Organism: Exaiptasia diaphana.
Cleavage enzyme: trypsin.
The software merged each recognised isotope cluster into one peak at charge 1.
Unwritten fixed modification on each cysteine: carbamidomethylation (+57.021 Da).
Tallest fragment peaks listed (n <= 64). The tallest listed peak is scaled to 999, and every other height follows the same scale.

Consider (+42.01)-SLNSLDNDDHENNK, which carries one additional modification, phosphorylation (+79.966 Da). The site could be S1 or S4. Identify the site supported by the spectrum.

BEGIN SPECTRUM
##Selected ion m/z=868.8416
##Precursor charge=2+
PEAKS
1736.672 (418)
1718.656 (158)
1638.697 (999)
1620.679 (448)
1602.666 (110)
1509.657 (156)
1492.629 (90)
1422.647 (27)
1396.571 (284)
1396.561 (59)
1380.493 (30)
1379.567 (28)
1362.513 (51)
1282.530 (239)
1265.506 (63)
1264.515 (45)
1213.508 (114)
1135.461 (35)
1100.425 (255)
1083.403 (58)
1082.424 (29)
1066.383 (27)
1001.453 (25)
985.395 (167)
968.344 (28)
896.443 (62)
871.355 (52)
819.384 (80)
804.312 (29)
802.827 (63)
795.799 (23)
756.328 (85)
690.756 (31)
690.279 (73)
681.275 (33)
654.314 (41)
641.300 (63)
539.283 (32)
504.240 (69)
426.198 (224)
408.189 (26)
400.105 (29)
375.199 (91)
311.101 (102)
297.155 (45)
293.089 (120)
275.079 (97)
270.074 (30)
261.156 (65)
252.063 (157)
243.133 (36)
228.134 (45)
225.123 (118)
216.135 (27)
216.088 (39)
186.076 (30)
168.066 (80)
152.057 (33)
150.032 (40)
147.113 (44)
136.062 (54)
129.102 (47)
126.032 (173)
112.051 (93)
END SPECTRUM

Looking at b2 at 243.133, y11++ at 690.756 and y11 at 1380.493, the match is with S4, not with S1. Result: site S4, (+42.01)-SLNS(+79.97)LDNDDHENNK.

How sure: very strong, 99%
Assignments: y1 +K = 147.113, y2 +N = 261.156, y3 +N = 375.199, y4 +E = 504.240, y5 +H = 641.300, y6 +D = 756.328, y7 +D = 871.355, y8 +N = 985.395, y9 +D = 1100.425, y10 +L = 1213.508, y11 +S(+79.97) = 1380.493, y11++ = 690.756, y13++ +LN = 804.312, b2 +(+42.01)-SL = 243.133, y1-H2O = 129.102, y9-H2O = 1082.424, y9-NH3 = 1083.403, y11-H3PO4 = 1282.530, y12-H3PO4 = 1396.571, y13-H3PO4 = 1509.657, b2-H2O = 225.123, b4-H3PO4 = 426.198, b5-H3PO4 = 539.283, b6-H3PO4 = 654.314, b10-H3PO4 = 1135.461, b11-H3PO4 = 1264.515, precursor = 1736.672